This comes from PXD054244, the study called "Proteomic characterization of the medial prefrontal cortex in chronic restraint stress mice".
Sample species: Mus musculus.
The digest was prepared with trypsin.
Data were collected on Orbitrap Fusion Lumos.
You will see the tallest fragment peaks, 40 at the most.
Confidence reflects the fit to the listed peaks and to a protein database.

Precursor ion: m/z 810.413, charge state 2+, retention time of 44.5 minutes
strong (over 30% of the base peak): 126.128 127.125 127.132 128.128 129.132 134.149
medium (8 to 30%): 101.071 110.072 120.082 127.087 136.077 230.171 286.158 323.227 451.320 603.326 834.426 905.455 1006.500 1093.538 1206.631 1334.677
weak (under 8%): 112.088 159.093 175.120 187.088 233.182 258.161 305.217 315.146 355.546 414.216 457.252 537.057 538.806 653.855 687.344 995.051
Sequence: VWQLSTAFTEQGPR
Reliability: high, 99%
Mods: none
Molecular formula: C73H110N20O22
Share of listed intensity explained: 22%
Bonds covered: 9 of 13
Protein match: Cytoplasmic dynein 2 intermediate chain 2 (Dync2i2, Q5U4F6)
Position in protein: 510-523
Species: Mus musculus
Neutral mass: 1618.811 Da
Order not fixed by the main ion series: V1-W2, T9-E10, Q11-P13
Fragment annotation: 101.071 (immonium Q); 112.088 (immonium R-17); 120.082 (immonium F); 159.093 (immonium W); 175.120 (y1); 258.161 (a2); 286.158 (b2); 414.216 (b3); 457.252 (y4); 687.344 (y6); 834.426 (y7); 905.455 (y8); 1006.500 (y9); 1093.538 (y10); 1206.631 (y11); 1334.677 (y12)